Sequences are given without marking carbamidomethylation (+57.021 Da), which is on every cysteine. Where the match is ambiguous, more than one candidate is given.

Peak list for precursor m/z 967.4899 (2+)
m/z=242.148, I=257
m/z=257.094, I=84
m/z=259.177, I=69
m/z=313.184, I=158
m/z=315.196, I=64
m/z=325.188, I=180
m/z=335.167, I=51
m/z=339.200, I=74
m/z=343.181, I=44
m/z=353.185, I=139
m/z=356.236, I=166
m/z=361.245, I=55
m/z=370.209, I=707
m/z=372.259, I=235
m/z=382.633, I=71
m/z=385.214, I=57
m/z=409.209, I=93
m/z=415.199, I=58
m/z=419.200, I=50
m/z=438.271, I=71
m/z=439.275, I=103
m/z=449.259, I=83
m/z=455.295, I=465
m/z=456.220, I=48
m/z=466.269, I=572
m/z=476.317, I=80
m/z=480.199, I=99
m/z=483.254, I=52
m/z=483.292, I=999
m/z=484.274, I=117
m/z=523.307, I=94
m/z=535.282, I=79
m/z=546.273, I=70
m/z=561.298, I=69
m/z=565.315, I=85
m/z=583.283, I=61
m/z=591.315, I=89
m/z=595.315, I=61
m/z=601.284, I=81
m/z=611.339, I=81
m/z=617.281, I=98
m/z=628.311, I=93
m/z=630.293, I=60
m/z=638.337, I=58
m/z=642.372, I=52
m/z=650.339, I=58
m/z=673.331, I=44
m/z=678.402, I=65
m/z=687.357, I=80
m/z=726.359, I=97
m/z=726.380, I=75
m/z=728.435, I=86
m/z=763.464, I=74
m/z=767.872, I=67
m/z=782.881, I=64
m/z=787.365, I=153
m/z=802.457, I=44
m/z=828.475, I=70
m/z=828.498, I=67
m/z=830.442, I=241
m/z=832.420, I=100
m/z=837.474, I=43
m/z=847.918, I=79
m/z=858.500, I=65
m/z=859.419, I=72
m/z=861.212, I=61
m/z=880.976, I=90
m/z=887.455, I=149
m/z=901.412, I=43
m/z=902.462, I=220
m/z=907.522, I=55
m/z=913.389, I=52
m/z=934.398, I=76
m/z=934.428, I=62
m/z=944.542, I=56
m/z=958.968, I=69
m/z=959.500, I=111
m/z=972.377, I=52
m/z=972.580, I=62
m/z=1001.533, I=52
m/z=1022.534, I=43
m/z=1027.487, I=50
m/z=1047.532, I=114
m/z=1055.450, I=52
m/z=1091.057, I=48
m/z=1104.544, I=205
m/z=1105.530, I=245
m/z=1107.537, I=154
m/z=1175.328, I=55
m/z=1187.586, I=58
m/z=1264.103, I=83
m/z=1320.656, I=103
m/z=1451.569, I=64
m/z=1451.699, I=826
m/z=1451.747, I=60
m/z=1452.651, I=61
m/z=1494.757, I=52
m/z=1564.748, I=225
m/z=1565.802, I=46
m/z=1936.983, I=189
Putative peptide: GALQLPSYGLFDAGFSYK
Probability: 0.90
Also possible: nothing close
Modified residues: none; Calculated mass: 1932.9622 Da; Mass error: +1.6 ppm; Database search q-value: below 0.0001; Protein: TonB-dependent Receptor Plug Domain (SAMN05444388_10978, A0A1M5S0F2); Location: 844-861; Protein's organism: Flavobacterium johnsoniae; Neutral mass: 1932.965 Da; Stretches of unproven order: G1-L3, P6-Y8, D12-K18
What each peak is: 242.148 is b3 | 339.200 is internal-QLP | 353.185 is b4-NH3 | 370.209 is b4 | 455.295 is a5 | 466.269 is b5-NH3 | 483.292 is b5 | 583.283 is y5-H2O | 650.339 is b7-NH3 | 726.359 is y13++ | 782.881 is y14++ | 787.365 is y7 | 830.442 is b8 | 887.455 is b9 | 934.428 is y8 | 958.968 is precursor-NH3++ | 1047.532 is y9 | 1104.544 is y10 | 1451.699 is y13 | 1564.748 is y14

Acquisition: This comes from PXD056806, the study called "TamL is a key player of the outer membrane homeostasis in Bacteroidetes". Material from Flavobacterium johnsoniae was analysed. The peptides come from proteins digested with trypsin. Tandem mass spectra were obtained on timsTOF Pro.